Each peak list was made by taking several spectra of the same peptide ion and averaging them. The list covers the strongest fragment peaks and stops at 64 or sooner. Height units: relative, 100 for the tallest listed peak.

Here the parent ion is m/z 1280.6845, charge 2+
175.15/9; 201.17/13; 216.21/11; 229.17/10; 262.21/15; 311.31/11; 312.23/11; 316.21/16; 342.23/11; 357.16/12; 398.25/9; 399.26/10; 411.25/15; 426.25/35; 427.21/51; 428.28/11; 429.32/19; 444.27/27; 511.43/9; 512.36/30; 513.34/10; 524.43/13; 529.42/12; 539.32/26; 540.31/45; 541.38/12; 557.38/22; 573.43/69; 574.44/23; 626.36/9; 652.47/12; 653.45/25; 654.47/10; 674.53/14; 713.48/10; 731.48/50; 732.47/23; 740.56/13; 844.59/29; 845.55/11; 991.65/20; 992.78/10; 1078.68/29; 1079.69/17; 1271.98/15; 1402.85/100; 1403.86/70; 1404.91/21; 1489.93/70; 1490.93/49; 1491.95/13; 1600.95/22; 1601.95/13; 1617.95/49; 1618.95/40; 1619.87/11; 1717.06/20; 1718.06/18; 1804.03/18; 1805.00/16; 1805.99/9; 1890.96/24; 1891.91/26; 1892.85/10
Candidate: QSIDILSSVQSPNLSFLGTPTLSR (0.99)
Modified residues: none
Ions assigned: 175.15 [y1] | 216.21 [b2] | 262.21 [y2] | 311.31 [b3-H2O] | 426.25 [b4-H2O] | 427.21 [b4-NH3] | 428.28 [b4-NH3 isotope] | 444.27 [b4] | 529.42 [a5] | 539.32 [b5-H2O] | 540.31 [b5-NH3] | 541.38 [b5-NH3 isotope] | 557.38 [b5] | 573.43 [y5] | 574.44 [y5 isotope] | 652.47 [b6-H2O] | 653.45 [b6-NH3] | 654.47 [b6-NH3 isotope] | 674.53 [y6] | 713.48 [y7-H2O] | 731.48 [y7] | 732.47 [y7 isotope] | 740.56 [b7-NH3] | 844.59 [y8 or b8] | 991.65 [y9] | 992.78 [y9 isotope] | 1078.68 [y10] | 1079.69 [y10 isotope] | 1271.98 [precursor-H2O++] | 1402.85 [y13] | 1403.86 [y13 isotope] | 1489.93 [y14] | 1490.93 [y14 isotope] | 1600.95 [y15-NH3] | 1601.95 [y15-NH3 isotope] | 1617.95 [y15] | 1618.95 [y15 isotope] | 1717.06 [y16 or b16] | 1804.03 [y17] | 1805.00 [y17 isotope] | 1890.96 [y18] | 1891.91 [y18 isotope]

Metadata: The sample analysed here came from Zea mays. The fragmentation method was HCD. Fragments were measured at unit resolution, so match them within 0.5 m/z.